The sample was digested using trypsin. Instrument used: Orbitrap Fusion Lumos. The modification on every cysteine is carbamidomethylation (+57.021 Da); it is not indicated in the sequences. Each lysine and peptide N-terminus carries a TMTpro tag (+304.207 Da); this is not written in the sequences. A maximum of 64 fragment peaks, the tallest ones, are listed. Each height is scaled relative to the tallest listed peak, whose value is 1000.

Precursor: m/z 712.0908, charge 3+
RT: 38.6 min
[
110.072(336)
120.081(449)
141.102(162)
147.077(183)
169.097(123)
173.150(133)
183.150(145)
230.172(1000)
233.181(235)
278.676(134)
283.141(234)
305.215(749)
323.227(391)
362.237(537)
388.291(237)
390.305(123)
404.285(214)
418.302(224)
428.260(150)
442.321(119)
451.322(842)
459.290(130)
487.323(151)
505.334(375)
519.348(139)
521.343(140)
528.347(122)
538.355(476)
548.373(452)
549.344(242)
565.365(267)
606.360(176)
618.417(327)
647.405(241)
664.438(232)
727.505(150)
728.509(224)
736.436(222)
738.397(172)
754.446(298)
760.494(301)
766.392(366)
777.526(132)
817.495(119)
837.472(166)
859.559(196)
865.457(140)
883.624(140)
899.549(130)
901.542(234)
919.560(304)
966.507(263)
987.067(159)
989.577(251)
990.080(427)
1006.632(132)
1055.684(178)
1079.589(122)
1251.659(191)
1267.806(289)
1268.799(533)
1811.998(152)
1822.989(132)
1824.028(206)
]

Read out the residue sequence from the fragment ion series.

Precursor record: m/z 712.0908 | charge 3+ | neutral mass 2133.251 Da.

y series read C-terminus first; origin at water plus a proton (19.018):
y1 451.322: +432.304 = K(+304.21)
y2 883.624: +432.302 = K(+304.21)
y4 1055.684: +172.060 = a gap, perhaps D + G
Gap from the last y ion to MH+: 1078.57 = an unassigned stretch

Here is the b series, read from the N-terminus and starting from a proton (1.007):
b2 549.344: +548.337 = a gap, perhaps F + P, or L/I + M, after taking off the terminal +304.21
b3 606.360: +57.016 = G
b4 766.392: +160.032 = C(+57.02)
b5 865.457: +99.065 = V
b6 966.507: +101.050 = T
b7 1079.589: +113.082 = L/I

Putting the steps together: {548.337}GCVTL{172.060}KK. This is not a full sequence. L is written for L/I.

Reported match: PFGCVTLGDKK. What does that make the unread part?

[TMTpro]-PF accounts for the 548.337 gap (calc. 548.328).
GD accounts for the 172.060 gap (calc. 172.048).
Whole peptide: calculated 2133.244 Da, measured 2133.251.

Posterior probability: 99%
Peak annotations:
y1 451.322
y2 883.624
y2²⁺ 442.321
y4 1055.684
y4²⁺ 528.347
b2 549.344
b3 606.360
b4 766.392
b5 865.457
b6 966.507
b7 1079.589
b9 1251.659
a2 521.343
a4 738.397
a5 837.472
Imm-F 120.081
cleaved tag 305.215
Looks chimeric with: LTQLVNK/2 at m/z 712.46, with b2 519.348, y2 565.365, b3 647.405, y3 664.438, b4 760.494, b5 859.559, y6 1006.632